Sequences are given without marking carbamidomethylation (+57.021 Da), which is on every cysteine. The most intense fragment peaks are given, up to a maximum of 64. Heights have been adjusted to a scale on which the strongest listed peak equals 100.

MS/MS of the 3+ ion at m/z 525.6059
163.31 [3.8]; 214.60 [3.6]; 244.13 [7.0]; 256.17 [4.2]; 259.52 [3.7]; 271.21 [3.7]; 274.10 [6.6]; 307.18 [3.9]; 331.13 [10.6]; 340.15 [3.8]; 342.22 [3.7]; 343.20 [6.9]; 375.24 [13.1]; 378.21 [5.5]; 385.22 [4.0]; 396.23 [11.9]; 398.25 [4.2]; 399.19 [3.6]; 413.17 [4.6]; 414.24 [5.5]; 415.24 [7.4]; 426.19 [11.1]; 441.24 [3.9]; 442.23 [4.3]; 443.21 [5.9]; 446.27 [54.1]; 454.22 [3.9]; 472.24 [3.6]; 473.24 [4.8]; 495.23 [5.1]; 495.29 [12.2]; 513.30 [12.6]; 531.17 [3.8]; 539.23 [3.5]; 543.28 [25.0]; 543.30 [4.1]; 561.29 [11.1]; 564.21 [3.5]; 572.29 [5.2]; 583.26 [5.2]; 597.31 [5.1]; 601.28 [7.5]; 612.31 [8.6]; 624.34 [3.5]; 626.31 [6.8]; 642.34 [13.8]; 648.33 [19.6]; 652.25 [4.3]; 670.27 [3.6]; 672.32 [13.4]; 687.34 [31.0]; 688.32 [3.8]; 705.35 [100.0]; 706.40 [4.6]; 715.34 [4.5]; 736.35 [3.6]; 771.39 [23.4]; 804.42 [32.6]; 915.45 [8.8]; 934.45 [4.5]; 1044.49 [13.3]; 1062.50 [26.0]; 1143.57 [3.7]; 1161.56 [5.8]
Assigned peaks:
375.24	y3
446.27	y4
561.29	y5
648.33	y6
705.35	y7
804.42	y8
1062.50	y10
1161.56	y11
414.24	b4
513.30	b5
642.34	b6
771.39	b7
687.34	y7-H2O
688.32	y7-NH3
915.45	y9-H2O
1044.49	y10-H2O
396.23	b4-H2O
495.29	b5-H2O
244.13	int. DK
274.10	int. SDA
343.20	int. DKV
First choice: VADKVEEVGSDALSR
Certainty: 99%
PTMs: none; Elemental formula: C65H111N19O26; Theoretical neutral mass: 1573.7948 Da; Precursor error: +0.7 ppm; Explained intensity: 64%; Bonds covered: 9 of 14; Neutral mass: 1573.796 Da

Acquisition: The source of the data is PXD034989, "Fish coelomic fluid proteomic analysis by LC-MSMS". The peptides result from digestion with trypsin. For these measurements the instrument was timsTOF Pro.